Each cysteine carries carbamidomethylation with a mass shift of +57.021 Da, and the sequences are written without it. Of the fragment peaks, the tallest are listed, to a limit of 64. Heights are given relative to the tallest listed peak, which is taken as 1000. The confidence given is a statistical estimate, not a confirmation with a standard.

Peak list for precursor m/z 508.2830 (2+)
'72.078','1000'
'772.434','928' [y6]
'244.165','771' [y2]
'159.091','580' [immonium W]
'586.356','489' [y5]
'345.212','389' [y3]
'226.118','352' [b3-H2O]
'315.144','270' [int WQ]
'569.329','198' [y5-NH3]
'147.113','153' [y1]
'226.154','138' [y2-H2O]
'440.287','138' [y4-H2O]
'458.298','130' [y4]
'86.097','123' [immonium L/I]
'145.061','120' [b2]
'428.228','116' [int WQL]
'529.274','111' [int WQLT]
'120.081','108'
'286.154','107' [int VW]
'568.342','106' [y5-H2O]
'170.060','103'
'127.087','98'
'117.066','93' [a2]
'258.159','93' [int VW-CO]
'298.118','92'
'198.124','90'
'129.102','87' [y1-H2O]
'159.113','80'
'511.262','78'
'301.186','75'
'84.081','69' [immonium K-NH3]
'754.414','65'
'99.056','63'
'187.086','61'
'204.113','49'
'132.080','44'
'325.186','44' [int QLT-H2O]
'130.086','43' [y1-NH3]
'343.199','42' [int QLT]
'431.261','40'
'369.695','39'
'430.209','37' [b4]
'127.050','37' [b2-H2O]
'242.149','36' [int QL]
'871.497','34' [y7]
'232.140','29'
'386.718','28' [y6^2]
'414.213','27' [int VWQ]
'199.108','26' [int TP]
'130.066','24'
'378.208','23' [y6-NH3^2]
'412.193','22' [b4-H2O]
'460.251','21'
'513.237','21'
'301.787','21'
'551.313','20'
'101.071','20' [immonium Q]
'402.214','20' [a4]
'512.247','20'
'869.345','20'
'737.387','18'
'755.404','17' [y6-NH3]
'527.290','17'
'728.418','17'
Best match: GSVWQLTPK - 99%
Modified residues: none | Precursor error: +1.6 ppm | Bond coverage: 7 of 8 | Neutral mass: 1014.551 Da | Residues the ladder does not order: G1-S2

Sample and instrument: Derived from Sordaria macrospora. Recorded for this sample: strain: R19027 (wild type); genotype: wild type; genome: PRJNA391581; material: mycelium; time: 7 days; medium: BMM liquid medium; method: trypsin digestion, pH 8. Protein cleavage by trypsin.